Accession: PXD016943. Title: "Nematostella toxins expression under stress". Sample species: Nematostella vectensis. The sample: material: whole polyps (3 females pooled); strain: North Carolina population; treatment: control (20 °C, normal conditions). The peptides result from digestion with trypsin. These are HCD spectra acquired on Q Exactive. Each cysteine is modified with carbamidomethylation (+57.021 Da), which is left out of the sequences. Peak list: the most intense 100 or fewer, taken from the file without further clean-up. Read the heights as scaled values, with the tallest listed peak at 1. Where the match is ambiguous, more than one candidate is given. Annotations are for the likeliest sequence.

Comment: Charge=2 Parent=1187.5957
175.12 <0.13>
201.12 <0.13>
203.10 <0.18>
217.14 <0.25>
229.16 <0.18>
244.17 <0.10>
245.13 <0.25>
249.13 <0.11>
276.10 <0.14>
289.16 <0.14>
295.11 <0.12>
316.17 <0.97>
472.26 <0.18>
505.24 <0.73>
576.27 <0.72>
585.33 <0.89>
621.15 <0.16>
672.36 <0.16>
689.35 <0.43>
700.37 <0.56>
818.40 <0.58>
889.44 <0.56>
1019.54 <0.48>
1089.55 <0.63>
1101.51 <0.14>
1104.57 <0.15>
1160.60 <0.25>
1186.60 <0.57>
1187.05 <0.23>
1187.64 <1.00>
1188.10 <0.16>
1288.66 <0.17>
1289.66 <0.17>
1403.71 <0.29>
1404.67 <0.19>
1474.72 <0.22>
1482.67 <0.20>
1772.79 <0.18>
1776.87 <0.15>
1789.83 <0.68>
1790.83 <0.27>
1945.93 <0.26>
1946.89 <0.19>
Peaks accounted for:
175.12 y1
289.16 y2
505.24 y4
576.27 y5
689.35 y6
818.40 y7
889.44 y8
1089.55 y10
1160.60 y11
1288.66 y12
1474.72 y14
1789.83 y17
1945.93 y19
245.13 b2
316.17 b3
585.33 b6
1772.79 y17-NH3
217.14 a2
201.12 internal SL
1289.66 y12 isotope
1790.83 y17 isotope
Assignment: MIAIGVNSNADQASLAELASENR, probability 99%
Modifications: none | Explained intensity: 60% | Protein match: Uncharacterized protein (NEMVEDRAFT_v1g207973, A7S7G4) | Protein positions: 205-227 | Organism: Nematostella vectensis | Order taken from the database: M1-I2, G5-V6, N7-N9, A10-D11, S14-L15, S20-E21